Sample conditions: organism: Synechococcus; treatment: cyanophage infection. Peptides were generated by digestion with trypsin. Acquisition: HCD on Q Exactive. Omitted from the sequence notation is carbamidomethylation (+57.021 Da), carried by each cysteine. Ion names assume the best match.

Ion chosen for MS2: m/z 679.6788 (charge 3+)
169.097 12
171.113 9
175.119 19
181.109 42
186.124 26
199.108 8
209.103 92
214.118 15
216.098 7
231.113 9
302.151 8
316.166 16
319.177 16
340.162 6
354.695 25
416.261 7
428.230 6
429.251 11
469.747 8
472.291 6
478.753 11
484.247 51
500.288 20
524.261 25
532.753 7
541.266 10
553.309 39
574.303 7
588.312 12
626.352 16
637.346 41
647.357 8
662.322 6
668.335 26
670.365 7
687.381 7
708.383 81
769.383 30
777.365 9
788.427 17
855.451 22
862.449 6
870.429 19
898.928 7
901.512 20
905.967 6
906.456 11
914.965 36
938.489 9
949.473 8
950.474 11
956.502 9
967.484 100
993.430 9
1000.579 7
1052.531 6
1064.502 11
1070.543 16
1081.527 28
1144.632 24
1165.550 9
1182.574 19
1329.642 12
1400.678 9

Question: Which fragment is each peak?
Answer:
y(8)	967.484
b(2)	209.103
b(7)	708.383
y(8)++	484.247
a(2)	181.109
b(6)	637.346
y(4)	553.309
y(16)++	914.965
y(6)	769.383
y(9)	1081.527
y(5)	668.335
b(7)++	354.695
b(5)	524.261
b(8)	855.451
int. PAFLA	500.288
y(10)	1182.574
y(7)	870.429
y(1)	175.119
b(6)++	319.177
b(10)	1070.543
int. PAF	316.166
int. AP	169.097
y(11)	1329.642
y(16)-NH3++	906.456
int. PAFL	429.251
b(9)++	478.753
y(9)-NH3	1064.502
y(9)++	541.266
b(15)-H2O++	777.365
int. PT-CO	171.113
y(10)-NH3	1165.550
b(9)	956.502
y(12)	1400.678
b(9)-H2O	938.489
y(8)-H2O	949.473
int. PT	199.108
b(9)-H2O++	469.747
int. PAFLAF	647.357
y(9)-NH3++	532.753
int. TN	216.098
b(8)++	428.230
b(10)-H2O	1052.531
y(16)-H2O++	905.967

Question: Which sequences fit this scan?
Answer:
1) HAPAFLAFTNPTTN[Deamidated]SYKR | near certain, 99%